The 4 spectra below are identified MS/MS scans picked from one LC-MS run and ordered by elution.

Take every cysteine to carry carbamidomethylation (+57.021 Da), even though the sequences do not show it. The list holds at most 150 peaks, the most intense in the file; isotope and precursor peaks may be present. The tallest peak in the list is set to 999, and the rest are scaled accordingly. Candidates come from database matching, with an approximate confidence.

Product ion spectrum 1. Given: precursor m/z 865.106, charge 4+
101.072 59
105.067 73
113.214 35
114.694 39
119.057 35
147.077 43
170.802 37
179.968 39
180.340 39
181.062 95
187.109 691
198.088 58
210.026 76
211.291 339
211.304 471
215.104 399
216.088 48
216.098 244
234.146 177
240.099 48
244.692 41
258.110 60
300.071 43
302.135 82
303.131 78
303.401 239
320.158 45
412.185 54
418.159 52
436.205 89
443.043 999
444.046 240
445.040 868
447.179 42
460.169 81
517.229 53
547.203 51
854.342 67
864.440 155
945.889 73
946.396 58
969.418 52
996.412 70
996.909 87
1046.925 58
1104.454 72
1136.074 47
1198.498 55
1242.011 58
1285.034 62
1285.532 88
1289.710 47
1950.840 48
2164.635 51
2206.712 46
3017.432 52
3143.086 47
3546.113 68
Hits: {"DVSQSDEQSSSTNTTTTTDHTNHESDTDSDSK": "90%"}
Formula: C131H205N41O69
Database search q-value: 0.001
Measured neutral mass: 3456.395 Da
What each peak is:
101.072  imm Q
187.109  a2
215.104  b2
234.146  y2
302.135  b3
303.131  internal SQS
412.185  b4-18
418.159  internal SQSD
436.205  y4
460.169  internal QSDE
517.229  b5
854.342  y8
945.889  y17^2
946.396  y17^2 iso1
996.412  y18^2
996.909  y18^2 iso1
1046.925  y19^2
1285.034  y24^2
1285.532  y24^2 iso1

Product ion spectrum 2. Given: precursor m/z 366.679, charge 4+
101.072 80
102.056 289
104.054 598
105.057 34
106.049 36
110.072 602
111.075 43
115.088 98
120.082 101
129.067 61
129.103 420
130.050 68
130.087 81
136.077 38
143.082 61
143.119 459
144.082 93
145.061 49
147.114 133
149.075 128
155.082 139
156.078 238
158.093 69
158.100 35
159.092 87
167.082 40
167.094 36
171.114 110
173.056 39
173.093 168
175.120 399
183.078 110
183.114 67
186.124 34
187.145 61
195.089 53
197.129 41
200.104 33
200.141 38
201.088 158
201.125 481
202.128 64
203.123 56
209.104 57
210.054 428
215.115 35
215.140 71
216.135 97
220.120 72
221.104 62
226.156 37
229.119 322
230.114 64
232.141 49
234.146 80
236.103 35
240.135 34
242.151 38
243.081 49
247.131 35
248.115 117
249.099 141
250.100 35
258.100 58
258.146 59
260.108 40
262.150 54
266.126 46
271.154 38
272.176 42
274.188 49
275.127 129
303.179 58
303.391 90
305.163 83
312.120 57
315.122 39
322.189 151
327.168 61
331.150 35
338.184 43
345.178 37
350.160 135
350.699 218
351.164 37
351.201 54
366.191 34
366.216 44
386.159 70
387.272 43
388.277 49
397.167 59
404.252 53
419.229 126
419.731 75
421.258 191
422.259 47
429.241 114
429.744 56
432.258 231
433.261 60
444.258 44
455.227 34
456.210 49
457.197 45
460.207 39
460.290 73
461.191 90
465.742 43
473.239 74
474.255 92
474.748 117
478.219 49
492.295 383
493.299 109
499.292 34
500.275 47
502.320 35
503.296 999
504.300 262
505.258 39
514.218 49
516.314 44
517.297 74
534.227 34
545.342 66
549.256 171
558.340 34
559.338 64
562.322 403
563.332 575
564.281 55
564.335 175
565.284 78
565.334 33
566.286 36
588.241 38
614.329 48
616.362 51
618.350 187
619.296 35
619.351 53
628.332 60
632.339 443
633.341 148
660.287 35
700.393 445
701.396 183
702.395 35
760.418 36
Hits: {"SKEQLEAEAQGHH": "90%"}
Formula: C60H94N20O23
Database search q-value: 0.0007
Measured neutral mass: 1462.687 Da
What each peak is:
101.072  imm Q
102.056  imm E
110.072  imm H
111.075  imm H iso1
156.078  y1
173.093  b3^2
216.135  b2
275.127  y2-18
327.168  b3-18
345.178  b3
350.160  y3
351.164  y3 iso1
455.227  b4-18
456.210  b4-17
460.207  y4-18
461.191  y4-17
473.239  b4
478.219  y4
549.256  y5
660.287  y6-18

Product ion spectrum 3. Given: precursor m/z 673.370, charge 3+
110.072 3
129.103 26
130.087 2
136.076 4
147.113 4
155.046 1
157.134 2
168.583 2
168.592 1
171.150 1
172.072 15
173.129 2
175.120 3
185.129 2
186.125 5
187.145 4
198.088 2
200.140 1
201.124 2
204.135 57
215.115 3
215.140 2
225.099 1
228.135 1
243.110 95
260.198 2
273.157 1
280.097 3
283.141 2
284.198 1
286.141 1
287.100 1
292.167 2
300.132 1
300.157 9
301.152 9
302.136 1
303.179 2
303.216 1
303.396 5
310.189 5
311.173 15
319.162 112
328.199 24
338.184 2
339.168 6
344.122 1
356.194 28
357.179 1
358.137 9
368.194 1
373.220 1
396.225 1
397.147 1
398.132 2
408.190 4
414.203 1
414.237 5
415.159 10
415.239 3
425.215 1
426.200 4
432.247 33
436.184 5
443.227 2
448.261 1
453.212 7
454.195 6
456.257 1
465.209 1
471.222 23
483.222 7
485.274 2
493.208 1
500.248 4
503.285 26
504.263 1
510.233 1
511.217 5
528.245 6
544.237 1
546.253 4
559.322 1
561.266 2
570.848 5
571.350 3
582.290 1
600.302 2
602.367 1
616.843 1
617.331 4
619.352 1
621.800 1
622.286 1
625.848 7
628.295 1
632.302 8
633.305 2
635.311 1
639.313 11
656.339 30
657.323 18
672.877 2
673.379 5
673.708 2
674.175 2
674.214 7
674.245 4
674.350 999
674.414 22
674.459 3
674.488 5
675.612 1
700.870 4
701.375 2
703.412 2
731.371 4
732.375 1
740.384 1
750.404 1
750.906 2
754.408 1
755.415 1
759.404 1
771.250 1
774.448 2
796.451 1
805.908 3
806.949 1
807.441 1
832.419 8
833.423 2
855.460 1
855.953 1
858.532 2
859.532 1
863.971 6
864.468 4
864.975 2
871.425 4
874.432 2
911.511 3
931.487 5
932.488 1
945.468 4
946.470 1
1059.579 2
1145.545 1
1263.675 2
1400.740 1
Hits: {"YKNLVHGFKVTVAEEGAR": "90%"}
Formula: C91H144N26O26
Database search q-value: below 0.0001
Measured neutral mass: 2017.088 Da
What each peak is:
110.072  imm H
136.076  imm Y
175.120  y1
292.167  b2
303.179  y3
544.237  y5-17
561.266  y5
632.302  y6
633.305  y6 iso1
700.870  y13^2
701.375  y13^2 iso1
731.371  y7
732.375  y7 iso1
750.404  y14^2
750.906  y14^2 iso1
806.949  y15^2
832.419  y8
833.423  y8 iso1
855.460  y16-17^2
863.971  y16^2
864.468  y16^2 iso1
864.975  y16^2 iso2
931.487  y9
932.488  y9 iso1
1059.579  y10
1263.675  y12
1400.740  y13

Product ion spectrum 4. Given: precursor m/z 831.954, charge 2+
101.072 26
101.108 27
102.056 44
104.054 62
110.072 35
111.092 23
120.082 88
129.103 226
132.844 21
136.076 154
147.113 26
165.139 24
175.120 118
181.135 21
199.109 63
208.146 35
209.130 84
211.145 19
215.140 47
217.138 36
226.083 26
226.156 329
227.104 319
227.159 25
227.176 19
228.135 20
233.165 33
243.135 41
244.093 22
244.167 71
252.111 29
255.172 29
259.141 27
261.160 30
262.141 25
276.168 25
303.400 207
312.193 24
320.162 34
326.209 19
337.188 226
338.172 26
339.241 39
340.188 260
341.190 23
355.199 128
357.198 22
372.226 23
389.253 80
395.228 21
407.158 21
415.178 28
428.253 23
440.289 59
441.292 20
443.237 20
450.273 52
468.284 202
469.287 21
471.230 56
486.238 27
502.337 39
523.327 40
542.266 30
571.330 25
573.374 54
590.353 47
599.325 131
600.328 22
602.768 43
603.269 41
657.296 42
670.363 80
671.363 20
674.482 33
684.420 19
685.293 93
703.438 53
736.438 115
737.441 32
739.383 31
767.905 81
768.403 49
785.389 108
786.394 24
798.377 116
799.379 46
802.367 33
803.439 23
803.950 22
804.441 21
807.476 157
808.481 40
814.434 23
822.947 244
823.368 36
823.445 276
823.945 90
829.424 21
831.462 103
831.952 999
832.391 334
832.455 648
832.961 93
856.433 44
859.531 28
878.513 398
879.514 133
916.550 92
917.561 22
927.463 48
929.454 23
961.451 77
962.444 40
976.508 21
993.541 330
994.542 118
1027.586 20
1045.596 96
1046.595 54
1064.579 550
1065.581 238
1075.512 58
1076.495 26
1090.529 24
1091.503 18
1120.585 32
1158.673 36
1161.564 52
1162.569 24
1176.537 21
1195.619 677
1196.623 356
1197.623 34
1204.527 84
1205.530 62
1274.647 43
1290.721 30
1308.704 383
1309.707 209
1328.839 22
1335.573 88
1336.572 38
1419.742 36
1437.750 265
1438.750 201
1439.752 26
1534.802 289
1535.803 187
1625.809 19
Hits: {"KPEIMADAAYAILTR": "99%"}
Formula: C74H123N19O22S
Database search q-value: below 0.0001
Measured neutral mass: 1661.893 Da
What each peak is:
101.108  a1
102.056  imm E
104.054  imm M
136.076  imm Y
175.120  y1
199.109  internal PE-28
208.146  b2-18
209.130  b2-17
215.140  internal LT
226.156  b2
227.104  internal PE
227.159  b2 iso1
227.176  internal IL
243.135  internal EI
259.141  y2-17
276.168  y2
337.188  b3-18
338.172  b3-17
340.188  internal PEI
341.190  internal PEI iso1
355.199  b3
372.226  y3-17
389.253  y3
440.289  a4
441.292  a4 iso1
450.273  b4-18
468.284  b4
469.287  b4 iso1
471.230  internal PEIM
502.337  y4
542.266  internal PEIMA
571.330  a5
573.374  y5
599.325  b5
600.328  b5 iso1
657.296  internal PEIMAD
670.363  b6
671.363  b6 iso1
736.438  y6
737.441  y6 iso1
767.905  y14^2
768.403  y14^2 iso1
785.389  b7
786.394  b7 iso1
807.476  y7
808.481  y7 iso1
822.947  precursor-18^2
823.445  precursor-17^2
823.945  precursor-17^2 iso1
831.952  precursor^2
832.455  precursor^2 iso1
832.961  precursor^2 iso2
856.433  b8
878.513  y8
879.514  y8 iso1
927.463  b9
976.508  y9-17
993.541  y9
994.542  y9 iso1
1064.579  y10
1065.581  y10 iso1
1090.529  b10
1161.564  b11
1162.569  b11 iso1
1195.619  y11
1196.623  y11 iso1
1197.623  y11 iso2
1274.647  b12
1308.704  y12
1309.707  y12 iso1
1419.742  y13-18
1437.750  y13
1438.750  y13 iso1
1439.752  y13 iso2
1534.802  y14
1535.803  y14 iso1

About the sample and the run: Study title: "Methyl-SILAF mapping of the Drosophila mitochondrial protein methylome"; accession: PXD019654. The sample material stems from Drosophila melanogaster. The protease used was trypsin. Fragmentation mode: HCD.